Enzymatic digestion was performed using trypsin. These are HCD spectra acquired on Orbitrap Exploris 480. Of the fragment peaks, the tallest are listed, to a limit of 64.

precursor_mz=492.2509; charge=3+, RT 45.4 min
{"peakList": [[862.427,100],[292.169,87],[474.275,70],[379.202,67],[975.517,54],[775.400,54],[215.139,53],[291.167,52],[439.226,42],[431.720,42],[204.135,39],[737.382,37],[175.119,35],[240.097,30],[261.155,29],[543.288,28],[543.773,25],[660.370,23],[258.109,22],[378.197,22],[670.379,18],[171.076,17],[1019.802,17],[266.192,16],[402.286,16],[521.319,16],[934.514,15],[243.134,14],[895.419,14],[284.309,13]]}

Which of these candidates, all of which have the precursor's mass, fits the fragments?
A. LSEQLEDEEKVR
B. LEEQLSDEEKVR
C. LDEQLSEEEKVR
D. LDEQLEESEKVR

Option B. Match counts for b and y ions: 4 for A, 8 for B, 3 for C and 2 for D.

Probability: 0.99
Annotated peaks:
mz,ion
175.119,y1
215.139,a2
240.097,int. EQ-H2O
243.134,b2
258.109,int. EQ
379.202,y6-H2O^2
402.286,y3
431.720,y7^2
543.288,y9-H2O^2
543.773,y9-NH3^2
660.370,y5
775.400,y6
862.427,y7
975.517,y8